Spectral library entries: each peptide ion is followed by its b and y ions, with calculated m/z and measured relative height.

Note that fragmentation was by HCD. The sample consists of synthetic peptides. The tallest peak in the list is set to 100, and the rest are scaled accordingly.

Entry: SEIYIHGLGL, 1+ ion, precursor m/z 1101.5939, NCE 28
189.123 2 y2
217.082 4 b2
330.166 22 b3
359.229 1 y4
493.229 34 b4
496.288 100 y5
606.313 17 b5
609.372 20 y6
743.372 46 b6
772.435 16 y7
800.394 51 b7
913.478 62 b8
970.499 21 b9

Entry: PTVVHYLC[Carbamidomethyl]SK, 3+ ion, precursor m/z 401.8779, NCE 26
147.113 15 y1
199.108 12 b2
234.145 14 y2
267.655 29 b5^2
298.176 20 b3
335.665 5 y5^2
349.187 12 b6^2
394.175 35 y3
397.245 18 b4
404.195 75 y6^2
405.729 4 b7^2
453.729 53 y7^2
485.744 2 b8^2
503.263 25 y8^2
507.260 38 y4
534.303 21 b5
553.787 100 y9^2
670.323 76 y5
697.367 5 b6
807.382 45 y6
810.451 3 b7
906.450 26 y7

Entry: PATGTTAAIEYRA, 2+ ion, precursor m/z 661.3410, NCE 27
169.097 62 b2
246.156 5 y2
270.145 36 b3
327.166 16 b4
409.219 27 y3
428.214 18 b5
529.262 9 b6
538.262 25 y4
577.296 7 y11^2
600.299 9 b7
616.817 21 b12^2
651.346 38 y5
671.336 12 b8
722.383 50 y6
784.420 9 b9
793.420 38 y7
894.468 55 y8
995.516 20 y9
1052.537 54 y10
1076.526 11 b11
1153.585 100 y11
1224.622 18 y12

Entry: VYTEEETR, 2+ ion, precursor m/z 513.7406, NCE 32
175.119 8 y1
263.139 12 b2
276.167 14 y2
364.187 2 b3
405.209 7 y3
534.252 17 y4
663.294 23 y5
764.342 100 y6
927.405 25 y7

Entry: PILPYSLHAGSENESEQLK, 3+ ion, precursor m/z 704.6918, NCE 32
147.113 20 y1
211.144 93 b2
260.197 16 y2
324.228 24 b3
388.255 6 y3
461.263 5 b8^2
604.330 5 y5
664.807 19 y12^2
764.866 16 y14^2
846.397 7 y15^2
847.416 7 y7
894.924 100 y16^2
951.466 54 y17^2
1120.512 33 y10
1191.549 35 y11
1328.608 25 y12

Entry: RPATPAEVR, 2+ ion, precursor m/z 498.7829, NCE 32
175.119 24 y1
254.161 1 b2
274.187 100 y2
362.193 3 b7^2
411.727 3 b8^2
420.732 7 y8^2
426.246 4 b4
571.320 7 y5
594.336 7 b6
672.367 3 y6
723.378 78 b7
743.405 5 y7
822.447 10 b8
840.457 40 y8

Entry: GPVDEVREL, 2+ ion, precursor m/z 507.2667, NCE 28
132.102 3 y1
155.081 47 b2
254.150 12 b3
369.177 6 b4
417.246 10 y3
441.719 3 b8^2
478.756 20 y8^2
516.314 18 y4
645.357 21 y5
753.389 3 b7
760.384 100 y6
859.452 47 y7
882.432 2 b8

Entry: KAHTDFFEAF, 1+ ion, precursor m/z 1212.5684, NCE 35
166.086 4 y1
200.139 13 b2
337.198 83 b3
438.246 36 b4
553.273 100 b5
700.341 73 b6
847.410 67 b7
976.452 67 b8
1013.436 38 y8
1047.489 64 b9
1084.473 9 y9

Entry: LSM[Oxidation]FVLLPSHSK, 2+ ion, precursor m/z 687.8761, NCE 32
147.113 10 y1
201.123 9 b2
234.145 7 y2
348.159 18 b3
371.204 14 y3
495.227 12 b4
555.289 100 y5
587.818 4 y10^2
594.296 11 b5
631.334 7 y11^2
668.373 37 y6
707.380 7 b6
781.457 58 y7
880.525 32 y8
1027.594 31 y9
1174.629 2 y10
1261.661 2 y11